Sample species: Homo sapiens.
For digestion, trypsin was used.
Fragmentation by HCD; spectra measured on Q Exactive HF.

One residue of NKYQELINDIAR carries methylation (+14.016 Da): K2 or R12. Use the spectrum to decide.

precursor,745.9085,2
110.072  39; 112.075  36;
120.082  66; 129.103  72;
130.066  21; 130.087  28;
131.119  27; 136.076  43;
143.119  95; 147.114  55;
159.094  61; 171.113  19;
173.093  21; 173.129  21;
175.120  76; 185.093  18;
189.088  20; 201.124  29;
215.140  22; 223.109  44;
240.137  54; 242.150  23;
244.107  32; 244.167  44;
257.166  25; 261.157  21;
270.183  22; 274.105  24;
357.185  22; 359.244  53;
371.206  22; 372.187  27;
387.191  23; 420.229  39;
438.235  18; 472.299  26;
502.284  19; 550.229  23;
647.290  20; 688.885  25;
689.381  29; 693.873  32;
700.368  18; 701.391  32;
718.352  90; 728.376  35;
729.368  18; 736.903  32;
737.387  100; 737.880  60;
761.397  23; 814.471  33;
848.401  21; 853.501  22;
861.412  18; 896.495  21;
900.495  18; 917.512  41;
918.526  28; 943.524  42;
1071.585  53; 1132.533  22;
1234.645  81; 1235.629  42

The modification sits at K2, so the peptide is NK[Methyl]YQELINDIAR. The assignment to K2 agrees with y1 at 175.120, y9 at 1071.585 and y10 at 1234.645, while the assignment to R12 does not.

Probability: 0.90
Labelled peaks:
ion	m/z
y1	175.120
y3	359.244
y6	701.391
y7	814.471
y8	943.524
y9	1071.585
y10	1234.645
y11++	688.885
b2	257.166
b3	420.229
b2-NH3	240.137
b6-NH3++	387.191
precursor-H2O++	736.903
precursor-NH3++	737.387
imm. Y	136.076
y11++ isotope	689.381